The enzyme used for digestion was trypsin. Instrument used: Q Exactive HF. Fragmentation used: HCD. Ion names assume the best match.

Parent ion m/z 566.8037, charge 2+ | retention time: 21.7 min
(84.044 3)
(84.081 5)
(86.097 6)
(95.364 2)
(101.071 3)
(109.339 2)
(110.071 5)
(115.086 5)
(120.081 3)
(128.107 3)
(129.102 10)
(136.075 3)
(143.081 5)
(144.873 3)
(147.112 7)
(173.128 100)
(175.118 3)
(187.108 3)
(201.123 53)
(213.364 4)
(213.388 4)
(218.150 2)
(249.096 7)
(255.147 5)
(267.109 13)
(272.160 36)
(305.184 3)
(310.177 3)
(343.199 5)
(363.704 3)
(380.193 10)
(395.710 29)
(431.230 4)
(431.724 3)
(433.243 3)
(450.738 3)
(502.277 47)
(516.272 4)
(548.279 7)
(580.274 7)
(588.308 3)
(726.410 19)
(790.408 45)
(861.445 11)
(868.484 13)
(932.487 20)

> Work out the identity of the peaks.
147.112 = y1, 305.184 = y3, 433.243 = y4, 580.274 = y5, 790.408 = y7, 395.710 = y7²⁺, 861.445 = y8, 431.230 = y8²⁺, 932.487 = y9, 516.272 = y10²⁺, 201.123 = b2, 272.160 = b3, 343.199 = b4, 129.102 = y1-H2O, 187.108 = y2-NH3, 726.410 = y7-CH4SO, 868.484 = y9-CH4SO, 173.128 = a2, 115.086 = internal AA-CO, 143.081 = internal AA, 84.044 = immonium Q-NH3, 84.081 = immonium K-NH3, 86.097 = immonium L/I, 101.071 = immonium Q

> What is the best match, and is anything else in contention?
1. TVAAPIM[Oxidation]QTGK	very high

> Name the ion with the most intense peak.
The ion a2 gives the peak at m/z 173.128; it corresponds to the first 2 residues (TV), charge 1+, minus CO.

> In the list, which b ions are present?
b2, b3 and b4.

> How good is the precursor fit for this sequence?
theoretical_mz=566.8052; error=-2.6 ppm.

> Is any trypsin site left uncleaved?
Zero.